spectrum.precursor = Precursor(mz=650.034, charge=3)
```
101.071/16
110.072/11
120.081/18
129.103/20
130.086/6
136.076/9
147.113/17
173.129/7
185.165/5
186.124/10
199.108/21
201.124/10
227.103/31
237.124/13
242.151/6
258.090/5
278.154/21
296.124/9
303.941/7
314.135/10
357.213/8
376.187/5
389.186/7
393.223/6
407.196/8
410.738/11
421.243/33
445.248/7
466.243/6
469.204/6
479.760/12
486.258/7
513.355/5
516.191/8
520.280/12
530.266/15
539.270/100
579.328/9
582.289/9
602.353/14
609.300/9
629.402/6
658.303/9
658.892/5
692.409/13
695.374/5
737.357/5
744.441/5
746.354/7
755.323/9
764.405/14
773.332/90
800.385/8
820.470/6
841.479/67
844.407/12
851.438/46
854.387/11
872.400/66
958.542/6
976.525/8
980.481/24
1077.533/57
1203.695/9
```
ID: QSHLLLQSSLPDQQLLK, 0.90
Modifications: none
Elemental formula: C86H146N24O27
Calculated mass: 1947.0789 Da
Intensity explained: 25%
Protein match: Shootin-1 (Shtn1, Q8K2Q9)
Protein positions: 248-264
Protein's organism: Mus musculus
Order taken from the database: Q1-L4, S8-L10, P11-D12, Q13-L16
Peak annotations:
147.11 → y1 +K
629.40 → y5
841.48 → y7 +PD
421.24 → y7++
466.24 → b4
579.33 → b5 +L
692.41 → b6 +L
820.47 → b7 +Q
410.74 → b7++
129.10 → y1-H2O
130.09 → y1-NH3
445.25 → b8-H2O++
976.53 → b9-H2O
101.07 → a1
469.20 → internal PDQQ
582.29 → internal PDQQL
695.37 → internal PDQQLL
110.07 → immonium H
Looks chimeric with: KEVEGDDVPESIMLEMK, 3+, precursor 650.31. Ions: y2 278.15, b3 357.21, y3 407.20, b4 486.26, y4 520.28, b6 658.30, y6 764.41, b7 773.33, y7 851.44, b8 872.40, y8 980.48, y9 1077.53

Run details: This one is from Mus musculus. Sample details: genotype: wild type; health: healthy. enzyme=trypsin. The measurements used Q Exactive HF-X as the mass spectrometer and HCD for fragmentation.